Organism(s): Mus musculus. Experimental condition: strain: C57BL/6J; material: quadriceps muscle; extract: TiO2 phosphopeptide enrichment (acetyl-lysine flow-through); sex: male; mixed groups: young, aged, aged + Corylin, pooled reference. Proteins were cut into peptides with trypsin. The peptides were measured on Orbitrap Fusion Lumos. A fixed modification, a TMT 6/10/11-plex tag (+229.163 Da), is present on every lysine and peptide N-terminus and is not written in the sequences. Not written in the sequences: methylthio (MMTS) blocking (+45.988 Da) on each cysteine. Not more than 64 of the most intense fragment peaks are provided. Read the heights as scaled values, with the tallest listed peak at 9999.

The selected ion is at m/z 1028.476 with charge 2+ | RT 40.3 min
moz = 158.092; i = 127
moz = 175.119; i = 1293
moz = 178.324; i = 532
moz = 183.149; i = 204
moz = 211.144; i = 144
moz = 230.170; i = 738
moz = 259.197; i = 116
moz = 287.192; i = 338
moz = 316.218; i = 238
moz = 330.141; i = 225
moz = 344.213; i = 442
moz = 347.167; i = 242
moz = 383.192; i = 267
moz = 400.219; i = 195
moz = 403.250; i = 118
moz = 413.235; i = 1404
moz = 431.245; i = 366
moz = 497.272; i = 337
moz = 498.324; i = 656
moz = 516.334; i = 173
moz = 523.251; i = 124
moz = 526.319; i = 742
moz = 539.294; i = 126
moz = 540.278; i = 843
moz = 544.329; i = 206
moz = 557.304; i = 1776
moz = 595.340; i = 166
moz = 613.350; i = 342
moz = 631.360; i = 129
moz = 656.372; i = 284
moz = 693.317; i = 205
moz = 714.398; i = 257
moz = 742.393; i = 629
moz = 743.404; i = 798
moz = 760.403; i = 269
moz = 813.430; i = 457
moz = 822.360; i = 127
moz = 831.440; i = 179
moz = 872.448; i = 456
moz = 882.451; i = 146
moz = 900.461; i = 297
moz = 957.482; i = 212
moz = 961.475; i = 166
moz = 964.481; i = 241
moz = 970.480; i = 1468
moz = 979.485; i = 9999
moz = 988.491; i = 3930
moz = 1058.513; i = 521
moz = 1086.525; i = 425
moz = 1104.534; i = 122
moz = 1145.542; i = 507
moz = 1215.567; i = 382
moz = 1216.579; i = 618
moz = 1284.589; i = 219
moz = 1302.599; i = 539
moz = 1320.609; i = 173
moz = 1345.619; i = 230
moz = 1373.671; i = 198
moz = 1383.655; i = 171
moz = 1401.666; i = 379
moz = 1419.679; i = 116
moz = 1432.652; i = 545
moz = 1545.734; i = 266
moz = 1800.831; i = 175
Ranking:
1. GGS[Phospho]ISEASGEESVPLGDR (98%)
Calculated monoisotopic mass: 2054.9360 Da; Share of listed intensity explained: 72%; Bond coverage: 14 of 17; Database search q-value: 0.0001; Taxon: Mus musculus; Precursor neutral mass: 2054.937 Da
Interpreted peaks: y1-NH3 158.092, y1 175.119, internal-PL-CO 183.149, internal-PL 211.144, cleaved tag 230.170, a1 259.197, b1 287.192, a2 316.218, y3-NH3 330.141, b2 344.213, y3 347.167, internal-PLGD 383.192, b3-H3PO4 413.235, b4-H3PO4 526.319, y5-H2O 539.294, y5-NH3 540.278, y5 557.304, b5-H3PO4 613.350, y6 656.372, b5-H2O 693.317, b6-H3PO4 742.393, y7 743.404, b7-H3PO4 813.430, b6-H2O 822.360, y8 872.448, b8-H3PO4 900.461, b9-H3PO4 957.482, precursor-H3PO4++ 979.485, y10 1058.513, b10-H3PO4 1086.525, y11 1145.542, b11-H3PO4 1215.567, y12 1216.579, b12-H3PO4 1302.599, y13 1345.619, b13-H3PO4 1401.666, y14 1432.652, y15 1545.734